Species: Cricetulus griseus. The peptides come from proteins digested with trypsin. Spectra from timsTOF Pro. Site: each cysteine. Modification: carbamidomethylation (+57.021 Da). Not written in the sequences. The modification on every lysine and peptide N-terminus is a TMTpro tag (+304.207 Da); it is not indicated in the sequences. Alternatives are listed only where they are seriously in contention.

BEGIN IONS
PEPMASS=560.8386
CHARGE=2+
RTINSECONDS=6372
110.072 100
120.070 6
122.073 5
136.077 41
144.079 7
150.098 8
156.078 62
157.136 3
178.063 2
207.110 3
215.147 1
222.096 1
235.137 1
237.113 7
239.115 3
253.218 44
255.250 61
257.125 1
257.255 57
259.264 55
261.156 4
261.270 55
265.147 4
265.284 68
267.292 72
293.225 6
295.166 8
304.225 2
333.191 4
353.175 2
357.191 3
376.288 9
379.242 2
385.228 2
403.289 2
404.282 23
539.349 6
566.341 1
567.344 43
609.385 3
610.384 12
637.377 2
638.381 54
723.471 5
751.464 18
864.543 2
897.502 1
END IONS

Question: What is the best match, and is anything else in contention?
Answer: VYAILTH
Match probability: 98%

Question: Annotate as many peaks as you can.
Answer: [(110.072, "imm(H)"), (156.078, "y1"), (638.381, "b3"), (567.344, "b2"), (136.077, "imm(Y)"), (404.282, "b1"), (751.464, "b4"), (610.384, "a3"), (376.288, "a1"), (539.349, "a2"), (723.471, "a4"), (239.115, "y2-H2O"), (864.543, "b5"), (257.125, "y2")]

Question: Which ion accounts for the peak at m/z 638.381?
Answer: The signal at m/z 638.381 corresponds to b3, namely the first 3 residues (VYA), charge 1+.